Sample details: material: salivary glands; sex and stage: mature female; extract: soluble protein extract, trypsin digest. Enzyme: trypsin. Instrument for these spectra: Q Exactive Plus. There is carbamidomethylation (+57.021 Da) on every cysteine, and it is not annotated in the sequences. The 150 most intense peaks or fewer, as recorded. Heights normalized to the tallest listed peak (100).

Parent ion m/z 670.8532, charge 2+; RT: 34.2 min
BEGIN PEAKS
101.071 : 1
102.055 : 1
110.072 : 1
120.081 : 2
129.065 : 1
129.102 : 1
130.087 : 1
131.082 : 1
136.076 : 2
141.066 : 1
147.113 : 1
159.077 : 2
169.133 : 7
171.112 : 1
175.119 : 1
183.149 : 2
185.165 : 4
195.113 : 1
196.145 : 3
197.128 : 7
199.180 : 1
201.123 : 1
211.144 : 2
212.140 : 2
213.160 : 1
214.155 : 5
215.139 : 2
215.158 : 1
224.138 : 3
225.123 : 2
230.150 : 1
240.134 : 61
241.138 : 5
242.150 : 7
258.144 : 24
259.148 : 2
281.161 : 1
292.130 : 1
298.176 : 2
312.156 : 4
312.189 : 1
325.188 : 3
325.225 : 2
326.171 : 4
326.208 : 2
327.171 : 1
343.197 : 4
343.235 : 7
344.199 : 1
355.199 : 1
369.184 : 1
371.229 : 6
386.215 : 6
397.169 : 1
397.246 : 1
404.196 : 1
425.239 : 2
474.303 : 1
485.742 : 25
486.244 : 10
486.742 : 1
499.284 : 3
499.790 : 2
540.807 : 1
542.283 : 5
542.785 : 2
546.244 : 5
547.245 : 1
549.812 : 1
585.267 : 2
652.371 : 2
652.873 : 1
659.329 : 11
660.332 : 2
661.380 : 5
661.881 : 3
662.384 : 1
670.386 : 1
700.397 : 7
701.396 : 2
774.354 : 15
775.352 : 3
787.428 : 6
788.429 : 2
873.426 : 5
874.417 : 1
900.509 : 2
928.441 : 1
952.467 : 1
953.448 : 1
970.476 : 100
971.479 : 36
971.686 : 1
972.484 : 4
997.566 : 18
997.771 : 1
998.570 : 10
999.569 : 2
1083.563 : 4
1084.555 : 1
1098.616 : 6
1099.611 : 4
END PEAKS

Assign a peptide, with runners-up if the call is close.
GTVIPVDICPGGR - 0.99

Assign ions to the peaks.
a2 131.08
b2-H2O 141.07
b2 159.08
int PV-CO 169.13
y1 175.12
int IP-CO 183.15
int VI-CO 185.17
int PV 197.13
int TV 201.12
int IP 211.14
int VI 213.16
a3 230.15
b3-H2O 240.13
b3-H2O isotope 241.14
b3 258.14
b3 isotope 259.15
int PVD 312.16
a4 343.24
y4-NH3 369.18
b4 371.23
y4 386.22
int IPVD 425.24
y9 2+ 485.74
y9 2+ isotope 486.24
y9 2+ 2nd isotope 486.74
y10 2+ 542.28
y10 2+ isotope 542.79
y5 546.24
y5 isotope 547.25
int PVDIC 585.27
y6 659.33
y6 isotope 660.33
y7 774.35
y7 isotope 775.35
y8 873.43
y9-H2O 952.47
y9-NH3 953.45
y9 970.48
y9 isotope 971.48
y9 2nd isotope 972.48
y10 1083.56
Apparently also in the isolation window: QLTPLSPEVISR [z=2] - b2 242.15, b3 343.20, y4 474.30, y6 700.40, y7 787.43, y8 900.51, y9 997.57, y10 1098.62